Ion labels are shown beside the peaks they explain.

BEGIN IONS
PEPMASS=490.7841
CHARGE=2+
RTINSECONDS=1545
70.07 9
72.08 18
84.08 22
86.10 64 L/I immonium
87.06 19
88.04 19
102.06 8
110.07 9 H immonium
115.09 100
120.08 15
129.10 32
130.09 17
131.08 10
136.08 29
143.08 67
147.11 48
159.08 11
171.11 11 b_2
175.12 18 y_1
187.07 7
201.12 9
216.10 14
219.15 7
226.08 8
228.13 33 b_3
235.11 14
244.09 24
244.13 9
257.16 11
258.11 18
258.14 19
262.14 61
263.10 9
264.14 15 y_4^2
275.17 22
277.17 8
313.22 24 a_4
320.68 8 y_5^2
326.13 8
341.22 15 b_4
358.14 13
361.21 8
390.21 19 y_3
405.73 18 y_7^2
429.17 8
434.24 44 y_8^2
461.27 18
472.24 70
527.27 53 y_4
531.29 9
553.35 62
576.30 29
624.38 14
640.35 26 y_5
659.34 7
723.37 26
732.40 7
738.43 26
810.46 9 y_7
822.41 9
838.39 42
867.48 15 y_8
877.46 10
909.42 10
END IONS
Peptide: LGGLIHSQR (near certain, 99%)
Formula: C42H73N15O12
Monoisotopic mass: 979.5563 Da
Cleavages seen: 7 of 8
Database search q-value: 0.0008

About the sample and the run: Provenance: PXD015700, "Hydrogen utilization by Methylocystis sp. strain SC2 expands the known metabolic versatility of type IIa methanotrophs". Species of origin: Methylocystis hydrogenophila. The sample: strain: SC2; material: cells. Proteolytic enzyme: trypsin. Tandem mass spectra were obtained on Q Exactive.